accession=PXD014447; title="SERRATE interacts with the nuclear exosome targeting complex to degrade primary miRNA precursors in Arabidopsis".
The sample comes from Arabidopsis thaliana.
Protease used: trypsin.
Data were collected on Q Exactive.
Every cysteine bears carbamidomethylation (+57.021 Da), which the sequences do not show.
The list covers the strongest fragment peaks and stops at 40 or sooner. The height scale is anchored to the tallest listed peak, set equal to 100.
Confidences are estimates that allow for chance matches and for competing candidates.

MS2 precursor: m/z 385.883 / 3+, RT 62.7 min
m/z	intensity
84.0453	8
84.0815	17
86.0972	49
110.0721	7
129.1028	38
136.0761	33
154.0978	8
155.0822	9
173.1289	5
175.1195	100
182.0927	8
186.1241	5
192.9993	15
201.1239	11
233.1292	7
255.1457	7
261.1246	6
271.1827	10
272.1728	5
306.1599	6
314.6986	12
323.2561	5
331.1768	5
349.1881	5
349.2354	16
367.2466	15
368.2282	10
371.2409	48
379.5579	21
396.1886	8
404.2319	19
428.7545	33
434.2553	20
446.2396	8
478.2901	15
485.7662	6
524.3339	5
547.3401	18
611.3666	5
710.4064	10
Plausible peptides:
- GKYPYIMRK | 99%
Modifications: none | Molecular formula: C54H86N14O12S | Intensity explained: 37% | Backbone bonds with an ion: 5 of 8 | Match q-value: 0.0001
Interpreted peaks:
* 434.26 = y3
* 547.34 = y4
* 710.41 = y5
* 404.23 = y6(2+)
* 485.77 = y7(2+)
* 186.12 = b2
* 349.19 = b3
* 446.24 = b4
* 129.10 = y1-H2O
* 331.18 = b3-H2O
* 84.08 = imm K-NH3
* 86.10 = imm L/I
* 136.08 = imm Y